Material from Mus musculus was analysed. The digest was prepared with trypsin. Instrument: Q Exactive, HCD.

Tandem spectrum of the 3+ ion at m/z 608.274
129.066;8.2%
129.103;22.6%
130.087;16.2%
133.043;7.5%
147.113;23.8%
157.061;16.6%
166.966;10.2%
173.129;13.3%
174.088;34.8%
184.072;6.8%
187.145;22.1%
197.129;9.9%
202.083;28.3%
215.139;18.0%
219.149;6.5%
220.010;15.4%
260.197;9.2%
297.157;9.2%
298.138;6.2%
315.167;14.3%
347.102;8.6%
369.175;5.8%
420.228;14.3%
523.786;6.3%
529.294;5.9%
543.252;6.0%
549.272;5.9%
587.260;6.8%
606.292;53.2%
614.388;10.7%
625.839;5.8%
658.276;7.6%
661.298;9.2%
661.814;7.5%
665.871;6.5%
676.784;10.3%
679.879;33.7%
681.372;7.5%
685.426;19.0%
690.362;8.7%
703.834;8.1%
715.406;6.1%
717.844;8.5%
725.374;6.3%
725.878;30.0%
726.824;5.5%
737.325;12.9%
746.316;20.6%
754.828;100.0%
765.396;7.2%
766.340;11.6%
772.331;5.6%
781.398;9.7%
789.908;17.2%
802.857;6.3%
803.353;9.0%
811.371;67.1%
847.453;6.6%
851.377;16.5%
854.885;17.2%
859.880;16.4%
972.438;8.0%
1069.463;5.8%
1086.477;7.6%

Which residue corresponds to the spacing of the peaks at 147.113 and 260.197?
The spacing of 113.084 matches leucine or isoleucine (L/I), whose residue mass is 113.084.

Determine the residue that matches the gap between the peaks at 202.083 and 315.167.
The interval measures 113.084 and matches leucine or isoleucine (L/I), residue mass 113.084.

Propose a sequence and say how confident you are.
1. NSLGVRDDDNMGEC(cam)LK (0.99)

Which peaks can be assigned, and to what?
147.113 (y1), 260.197 (y2), 420.228 (y3), 549.272 (y4), 606.292 (y5), 851.377 (y7), 676.784 (y11++), 754.828 (y13++), 811.371 (y14++), 854.885 (y15++), 202.083 (b2), 315.167 (b3), 972.438 (b9), 1086.477 (b10), 129.103 (y1-H2O), 130.087 (y1-NH3), 746.316 (y13-NH3++), 802.857 (y14-NH3++), 184.072 (b2-H2O), 297.157 (b3-H2O), 298.138 (b3-NH3), 1069.463 (b10-NH3), 174.088 (a2), 347.102 (int. GEC(cam)), 133.043 (immonium C(cam)), 803.353 (y14-NH3++ iso1)

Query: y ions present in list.
y1, y2, y3, y4, y5, y7, y11, y13, y14 and y15.

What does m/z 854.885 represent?
The signal at m/z 854.885 is annotated y15++: the last 15 residues (SLGVRDDDNMGECLK), charge 2+.